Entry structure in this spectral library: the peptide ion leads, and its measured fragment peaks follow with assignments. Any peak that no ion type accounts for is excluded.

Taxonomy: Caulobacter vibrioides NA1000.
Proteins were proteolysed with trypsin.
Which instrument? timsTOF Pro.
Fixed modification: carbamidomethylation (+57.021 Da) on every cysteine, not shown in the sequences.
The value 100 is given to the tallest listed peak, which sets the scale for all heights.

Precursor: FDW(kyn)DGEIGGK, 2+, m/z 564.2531
```
235.110; 10 (a2)
261.158; 19 (y3)
263.104; 17 (b2)
306.109; 5 (internal DW(kyn))
374.239; 18 (y4)
453.178; 7 (b3)
503.283; 7 (y5)
555.246; 4 (parent-H2O^2)
560.302; 53 (y6)
568.203; 8 (b4)
607.209; 3 (b5-H2O)
675.328; 100 (y7)
736.258; 4 (b6-H2O)
754.267; 5 (b6)
848.378; 17 (y8-NH3)
865.406; 4 (y8)
962.417; 9 (y9-H2O)
980.428; 61 (y9)
1127.497; 33 (parent)
```
Confidence: 90%

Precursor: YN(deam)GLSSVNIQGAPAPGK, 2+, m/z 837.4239
```
301.192; 21 (y3)
449.205; 45 (b4)
469.280; 100 (y5)
536.240; 65 (b5)
540.319; 20 (y6)
597.333; 60 (y7)
704.320; 24 (b7-H2O)
708.368; 21 (y8-NH3)
949.463; 29 (b9)
952.520; 37 (y10)
1134.537; 24 (b11)
1138.610; 78 (y12)
1225.649; 28 (y13)
```
Confidence: 95%

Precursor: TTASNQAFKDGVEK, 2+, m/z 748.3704
```
256.132; 1 (b3-H2O)
258.143; 2 (y2-H2O)
276.156; 1 (y2)
361.170; 1 (b4)
475.216; 1 (b5)
603.272; 3 (b6)
611.804; 4 (y11^2)
647.326; 2 (y12^2)
647.827; 3 (y12^2 13C)
657.362; 1 (y6-H2O)
675.365; 2 (y6)
697.856; 1 (y13^2)
822.449; 6 (y7)
893.486; 2 (y8)
1021.530; 2 (y9)
1064.502; 1 (b10)
1495.738; 100 (parent)
```
Confidence: 99%